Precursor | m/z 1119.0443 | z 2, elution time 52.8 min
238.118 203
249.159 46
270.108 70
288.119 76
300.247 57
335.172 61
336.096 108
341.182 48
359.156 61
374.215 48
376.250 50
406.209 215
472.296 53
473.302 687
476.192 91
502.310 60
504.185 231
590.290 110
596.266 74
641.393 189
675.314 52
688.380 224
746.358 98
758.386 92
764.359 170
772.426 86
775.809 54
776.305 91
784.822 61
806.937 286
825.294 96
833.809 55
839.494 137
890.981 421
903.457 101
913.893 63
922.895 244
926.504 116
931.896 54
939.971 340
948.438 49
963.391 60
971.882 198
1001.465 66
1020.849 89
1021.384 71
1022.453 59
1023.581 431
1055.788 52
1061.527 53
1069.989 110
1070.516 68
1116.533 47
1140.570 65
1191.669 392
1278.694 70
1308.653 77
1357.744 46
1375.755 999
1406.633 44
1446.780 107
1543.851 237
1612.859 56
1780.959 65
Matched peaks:
270.108,b3-H2O
288.119,b3
336.096,int(PAS(+79.97))
359.156,b4
376.250,y3
473.302,y4
504.185,int(PAS(+79.97)PA)
596.266,b7-H3PO4
641.393,y6
688.380,y14^2+
764.359,b9-H3PO4
772.426,y16^2+
806.937,y17-H3PO4^2+
839.494,y8
890.981,y19-H3PO4^2+
926.504,y20-H3PO4^2+
939.971,y19^2+
948.438,b11-H3PO4
1023.581,y10
1116.533,b13-H3PO4
1191.669,y12
1278.694,y13
1357.744,y14-H2O
1375.755,y14
1446.780,y15
1543.851,y16
1612.859,y17-H3PO4
1780.959,y19-H3PO4
Shortlist:
1. ESAAPAS(+79.97)PAPSPAPSPTPAPPQK(+4.03), probability 0.99
Modified residues: phosphorylation on S7 and a SILAC label on K23 | Formula: C95H146[2H]4N25O35P | Mass error: +1.1 ppm | Backbone bonds with an ion: 12 of 22 | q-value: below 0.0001 | From protein: MAP7 domain-containing protein 1 (MAP7D1, Q3KQU3) | Residues: 538-560 | Organism: Homo sapiens

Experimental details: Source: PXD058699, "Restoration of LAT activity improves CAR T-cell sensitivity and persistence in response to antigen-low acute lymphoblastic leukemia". The sample is from Homo sapiens. Sample conditions: strain: Jurkat (CD22BBz CAR clone) co-incubated with NALM6; material: cells; time: 15 min co-incubation; extract: phosphopeptides (TiO2 and Fe-NTA enrichment); fraction: high pH fraction 5. The protease here was trypsin. Measured on Q Exactive HF-X (HCD).